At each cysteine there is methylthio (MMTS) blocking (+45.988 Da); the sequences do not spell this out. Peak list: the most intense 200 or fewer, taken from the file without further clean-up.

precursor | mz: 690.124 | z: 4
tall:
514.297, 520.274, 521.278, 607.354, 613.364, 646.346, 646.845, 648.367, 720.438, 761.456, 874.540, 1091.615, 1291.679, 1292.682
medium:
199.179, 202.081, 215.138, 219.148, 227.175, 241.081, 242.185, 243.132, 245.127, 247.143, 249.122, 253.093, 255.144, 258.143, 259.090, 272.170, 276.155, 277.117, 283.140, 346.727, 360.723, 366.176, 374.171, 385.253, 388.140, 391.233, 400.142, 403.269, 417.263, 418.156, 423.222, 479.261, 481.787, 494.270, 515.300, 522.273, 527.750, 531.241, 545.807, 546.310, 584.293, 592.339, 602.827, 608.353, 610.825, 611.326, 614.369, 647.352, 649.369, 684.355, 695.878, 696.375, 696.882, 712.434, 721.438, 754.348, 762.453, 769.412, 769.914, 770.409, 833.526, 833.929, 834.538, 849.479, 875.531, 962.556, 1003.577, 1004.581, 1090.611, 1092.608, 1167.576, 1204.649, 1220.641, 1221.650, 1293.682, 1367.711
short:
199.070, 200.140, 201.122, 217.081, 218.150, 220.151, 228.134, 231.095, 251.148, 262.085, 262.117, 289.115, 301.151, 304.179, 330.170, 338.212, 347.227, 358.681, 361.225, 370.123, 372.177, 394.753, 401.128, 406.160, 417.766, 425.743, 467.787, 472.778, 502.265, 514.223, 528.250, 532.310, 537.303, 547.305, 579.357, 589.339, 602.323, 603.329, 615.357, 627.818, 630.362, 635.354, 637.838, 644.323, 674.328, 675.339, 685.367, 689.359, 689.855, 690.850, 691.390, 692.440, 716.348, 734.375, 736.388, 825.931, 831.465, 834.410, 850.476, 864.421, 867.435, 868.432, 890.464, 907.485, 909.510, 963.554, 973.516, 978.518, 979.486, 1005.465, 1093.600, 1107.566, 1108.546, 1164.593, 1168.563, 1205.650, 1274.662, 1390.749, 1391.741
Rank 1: IKDHLLLEEEFVSNSEILKPFEK
Assignment confidence: 99%
Not ruled out: none close
Modifications: none
Chemical formula: C127H201N29O39
Species: Saccharomyces cerevisiae
Neutral mass: 2756.467 Da
Annotated peaks:
| m/z | ion |
|---|---|
| 199.070 | internal SE-H2O |
| 199.179 | internal LL-CO |
| 202.081 | internal SN |
| 215.138 | internal LE-CO |
| 217.081 | internal SE |
| 219.148 | internal FV-CO |
| 220.151 | internal FV-CO 13C |
| 227.175 | internal LL |
| 231.095 | internal EE-CO |
| 241.081 | internal EE-H2O |
| 242.185 | b(2) |
| 243.132 | internal LE |
| 245.127 | internal PF |
| 247.143 | internal FV |
| 249.122 | internal EF-CO |
| 251.148 | internal HL |
| 253.093 | internal DH |
| 258.143 | y(2)-H2O |
| 259.090 | internal EE |
| 276.155 | y(2) |
| 277.117 | internal EF |
| 283.140 | internal VSN-H2O |
| 289.115 | internal SNS |
| 301.151 | internal VSN |
| 304.179 | b(5)^2 |
| 360.723 | b(6)^2 |
| 361.225 | b(6)^2 13C |
| 366.176 | internal DHL |
| 372.177 | internal LEE |
| 374.171 | internal PFE |
| 406.160 | internal EEF |
| 417.263 | b(7)^2 |
| 417.766 | b(7)^2 13C |
| 418.156 | internal SNSE |
| 423.222 | y(3) |
| 472.778 | b(8)-H2O^2 |
| 479.261 | internal DHLL |
| 481.787 | b(8)^2 |
| 494.270 | b(4) |
| 502.265 | y(4)-H2O |
| 520.274 | y(4) |
| 521.278 | y(4) 13C |
| 537.303 | b(9)-H2O^2 |
| 545.807 | y(9)^2 |
| 546.310 | b(9)^2 |
| 579.357 | a(5) |
| 589.339 | b(5)-H2O |
| 602.827 | y(10)^2 |
| 603.329 | y(10)^2 13C |
| 607.354 | b(5) |
| 608.353 | b(5) 13C |
| 610.825 | b(10)^2 |
| 611.326 | b(10)^2 13C |
| 630.362 | y(5)-H2O |
| 637.838 | y(11)-NH3^2 |
| 646.346 | y(11)^2 |
| 646.845 | y(11)^2 13C |
| 647.352 | y(11)^2 13C2 |
| 648.367 | y(5) |
| 649.369 | y(5) 13C |
| 684.355 | b(11)^2 |
| 692.440 | a(6) |
| 695.878 | y(12)^2 |
| 696.375 | y(12)^2 13C |
| 696.882 | y(12)^2 13C2 |
| 720.438 | b(6) |
| 721.438 | b(6) 13C |
| 761.456 | y(6) |
| 762.453 | y(6) 13C |
| 769.412 | y(13)^2 |
| 769.914 | y(13)^2 13C |
| 770.409 | y(13)^2 13C2 |
| 833.526 | b(7) |
| 833.929 | y(14)^2 |
| 874.540 | y(7) |
| 962.556 | b(8) |
| 963.554 | b(8) 13C |
| 1003.577 | y(8) |
| 1004.581 | y(8) 13C |
| 1090.611 | y(9) |
| 1091.615 | b(9) |
| 1204.649 | y(10) |
| 1205.650 | y(10) 13C |
| 1220.641 | b(10) |
| 1221.650 | b(10) 13C |
| 1274.662 | y(11)-NH3 |
| 1291.679 | y(11) |
| 1292.682 | y(11) 13C |
| 1293.682 | y(11) 13C2 |
| 1367.711 | b(11) |
| 1390.749 | y(12) |
| 1391.741 | y(12) 13C |

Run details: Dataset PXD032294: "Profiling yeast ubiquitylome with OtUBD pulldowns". Sample origin: Saccharomyces cerevisiae. Sample details: material: whole cell lysate, affinity pulldown eluate; medium: YPD; time: mid-exponential phase. Digestion: trypsin. Spectrometer: Q Exactive.